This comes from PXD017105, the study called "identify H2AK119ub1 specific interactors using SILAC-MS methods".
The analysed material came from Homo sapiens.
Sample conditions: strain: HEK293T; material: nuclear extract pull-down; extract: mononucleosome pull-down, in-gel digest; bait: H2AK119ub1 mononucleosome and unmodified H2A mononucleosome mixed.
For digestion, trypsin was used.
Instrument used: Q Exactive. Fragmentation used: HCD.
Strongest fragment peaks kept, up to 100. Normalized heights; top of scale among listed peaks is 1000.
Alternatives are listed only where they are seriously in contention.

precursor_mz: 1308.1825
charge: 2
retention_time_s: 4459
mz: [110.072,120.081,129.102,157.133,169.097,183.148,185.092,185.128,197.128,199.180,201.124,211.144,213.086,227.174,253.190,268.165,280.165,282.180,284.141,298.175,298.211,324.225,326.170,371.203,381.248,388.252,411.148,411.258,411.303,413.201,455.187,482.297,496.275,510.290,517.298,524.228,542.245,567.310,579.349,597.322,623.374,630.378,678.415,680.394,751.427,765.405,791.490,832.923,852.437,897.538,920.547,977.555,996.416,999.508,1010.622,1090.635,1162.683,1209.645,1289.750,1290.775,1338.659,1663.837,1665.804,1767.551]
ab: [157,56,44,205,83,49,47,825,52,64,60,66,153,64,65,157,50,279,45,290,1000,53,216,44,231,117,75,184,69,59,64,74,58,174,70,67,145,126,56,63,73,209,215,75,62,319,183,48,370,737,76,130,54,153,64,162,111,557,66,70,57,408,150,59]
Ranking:
1. AILLPDLSEPNNEPLFSPASEVPR[Label:13C(6)15N(4)], almost certain
Elemental formula: C111[13C]6H185N25[15N]4O38; Theoretical neutral mass: 2614.3518 Da; Precursor mass error: -0.5 ppm; Explained intensity: 58%; Bonds covered: 12 of 23; Source protein: Protein ELYS (AHCTF1, Q8WYP5); Protein positions: 2104-2127; Protein's organism: Homo sapiens; Precursor neutral mass: 2614.350 Da; Order not fixed by the main ion series: A1-I2, L4-D6, L7-E9, P10-E13, P14-L15, P18-A19, P23-R24
Labelled peaks:
b3: 298.211
b2: 185.128
y11: 1209.645
y15: 1663.837
y8: 852.437
y7: 765.405
y2: 282.180
y3: 381.248
internal-LPD: 326.170
a2: 157.133
y4: 510.290
y9: 999.508
internal-PD: 213.086
internal-PDLSE: 542.245
internal-PA: 169.097
b6: 623.374
internal-LP: 211.144
internal-IL: 227.174
internal-EPNN: 455.187
internal-IL-CO: 199.180
y5: 597.322
internal-LS: 201.124
internal-PDLS: 413.201
F immonium: 120.081
internal-LLP: 324.225
internal-VP: 197.128
internal-LP-CO: 183.148
internal-SP: 185.092